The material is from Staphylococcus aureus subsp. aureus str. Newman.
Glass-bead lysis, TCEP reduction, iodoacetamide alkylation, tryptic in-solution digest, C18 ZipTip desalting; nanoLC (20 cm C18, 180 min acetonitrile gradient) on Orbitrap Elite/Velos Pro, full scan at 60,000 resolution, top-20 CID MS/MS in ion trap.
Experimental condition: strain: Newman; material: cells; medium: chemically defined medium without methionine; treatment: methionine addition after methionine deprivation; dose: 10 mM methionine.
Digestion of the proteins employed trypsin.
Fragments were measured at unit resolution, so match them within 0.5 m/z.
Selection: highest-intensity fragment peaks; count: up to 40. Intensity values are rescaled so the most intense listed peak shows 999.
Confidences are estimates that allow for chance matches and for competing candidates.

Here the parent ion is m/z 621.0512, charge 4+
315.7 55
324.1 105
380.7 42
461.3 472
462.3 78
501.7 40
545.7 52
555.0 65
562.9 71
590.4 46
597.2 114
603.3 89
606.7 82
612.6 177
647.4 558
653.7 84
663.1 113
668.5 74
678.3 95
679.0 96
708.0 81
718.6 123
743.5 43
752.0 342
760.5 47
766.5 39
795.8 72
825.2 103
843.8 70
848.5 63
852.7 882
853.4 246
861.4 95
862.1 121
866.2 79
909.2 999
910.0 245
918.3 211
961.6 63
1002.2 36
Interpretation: ETVNHVADLFAEHGSNIWFER[Label:13C(6)15N(4)]
Est. probability: 0.90
Mods: a heavy SILAC label on R21
Precursor mass error: +0.3 ppm
Share of listed intensity explained: 65%
Organism: Staphylococcus aureus
Observed mass: 2480.176 Da
Marked peaks: y4²⁺ at 324.1, y5²⁺ at 380.7, y3 at 461.3, y3 13C at 462.3, b11-H2O²⁺ at 590.4, b17³⁺ at 612.6, y4 at 647.4, y11²⁺ at 678.3, y12²⁺ at 752.0, y5 at 760.5, b8-H2O at 848.5, b16-H2O²⁺ at 852.7, b16²⁺ at 861.4, b17-H2O²⁺ at 909.2, b17²⁺ at 918.3